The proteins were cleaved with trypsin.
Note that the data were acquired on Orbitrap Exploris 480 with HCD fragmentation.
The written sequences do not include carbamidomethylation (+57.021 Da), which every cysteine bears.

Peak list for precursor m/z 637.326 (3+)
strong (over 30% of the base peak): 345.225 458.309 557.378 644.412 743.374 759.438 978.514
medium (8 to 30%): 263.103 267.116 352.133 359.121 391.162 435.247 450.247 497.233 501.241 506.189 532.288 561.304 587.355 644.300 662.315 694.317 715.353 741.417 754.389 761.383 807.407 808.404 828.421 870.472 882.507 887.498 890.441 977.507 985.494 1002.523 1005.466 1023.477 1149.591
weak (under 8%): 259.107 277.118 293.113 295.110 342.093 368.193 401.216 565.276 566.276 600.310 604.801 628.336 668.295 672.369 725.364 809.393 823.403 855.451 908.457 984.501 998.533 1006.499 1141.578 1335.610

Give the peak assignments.
345.23 y3 +IGR, 458.31 y4 +L, 557.38 y5 +V, 644.41 y6 +S, 759.44 y7 +D, 887.50 y8 +Q, 1002.52 y9 +D, 1149.59 y10 +F, 855.45 y15^2+, 662.32 b6, 761.38 b7 +V, 908.46 b8 +F, 1023.48 b9 +D, 870.47 y8-NH3, 435.25 y8-H2O^2+, 985.49 y9-NH3, 368.19 b4-H2O, 497.23 b5-H2O, 644.30 b6-H2O, 743.37 b7-H2O, 890.44 b8-H2O, 1005.47 b9-H2O, 668.30 b12-H2O^2+, 259.11 EF-H2O internal, 263.10 FD internal, 277.12 EF internal, 359.12 DQD internal, 391.16 FDQ internal, 506.19 FDQD internal

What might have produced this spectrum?
EAGKEFVFDQDSVLIGR
Confidence in the match: high

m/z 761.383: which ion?
m/z 761.383 = b7; the first 7 residues (EAGKEFV), charge 1+.

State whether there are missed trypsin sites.
1 found, after K4.

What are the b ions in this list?
b6, b7, b8 and b9.